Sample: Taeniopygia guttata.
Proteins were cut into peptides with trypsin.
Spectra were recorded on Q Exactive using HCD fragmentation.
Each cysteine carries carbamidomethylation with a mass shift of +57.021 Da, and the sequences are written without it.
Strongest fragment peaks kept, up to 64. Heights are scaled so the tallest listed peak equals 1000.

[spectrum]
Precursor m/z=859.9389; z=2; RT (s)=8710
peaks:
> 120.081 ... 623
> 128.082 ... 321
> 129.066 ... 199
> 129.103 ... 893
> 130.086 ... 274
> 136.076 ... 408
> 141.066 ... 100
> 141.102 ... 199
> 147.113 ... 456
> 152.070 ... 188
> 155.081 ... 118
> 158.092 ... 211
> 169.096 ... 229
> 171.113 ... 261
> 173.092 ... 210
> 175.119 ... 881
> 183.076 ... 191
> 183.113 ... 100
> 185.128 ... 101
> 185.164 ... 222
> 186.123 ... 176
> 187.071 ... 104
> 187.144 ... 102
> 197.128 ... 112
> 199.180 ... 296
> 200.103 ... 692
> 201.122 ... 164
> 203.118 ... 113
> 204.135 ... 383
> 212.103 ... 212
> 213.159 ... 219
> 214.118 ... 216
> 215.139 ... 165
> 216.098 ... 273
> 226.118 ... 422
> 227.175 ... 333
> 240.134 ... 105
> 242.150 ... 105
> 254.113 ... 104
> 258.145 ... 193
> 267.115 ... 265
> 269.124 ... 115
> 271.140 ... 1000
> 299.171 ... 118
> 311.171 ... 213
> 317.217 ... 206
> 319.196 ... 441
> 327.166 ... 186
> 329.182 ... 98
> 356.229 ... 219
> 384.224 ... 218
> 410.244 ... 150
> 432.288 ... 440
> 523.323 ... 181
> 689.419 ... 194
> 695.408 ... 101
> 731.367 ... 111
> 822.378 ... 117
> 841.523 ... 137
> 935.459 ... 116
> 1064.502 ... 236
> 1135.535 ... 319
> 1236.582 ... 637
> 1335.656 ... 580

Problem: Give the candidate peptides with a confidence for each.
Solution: AQAIVTAELEQFQDR
Est. probability: 99%

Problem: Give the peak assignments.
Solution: 175.119 (y1), 822.378 (y6), 935.459 (y7), 1064.502 (y8), 1135.535 (y9), 1236.582 (y10), 1335.656 (y11), 200.103 (b2), 271.140 (b3), 384.224 (b4), 158.092 (y1-NH3), 183.076 (b2-NH3), 254.113 (b3-NH3), 356.229 (a4), 120.081 (F immonium)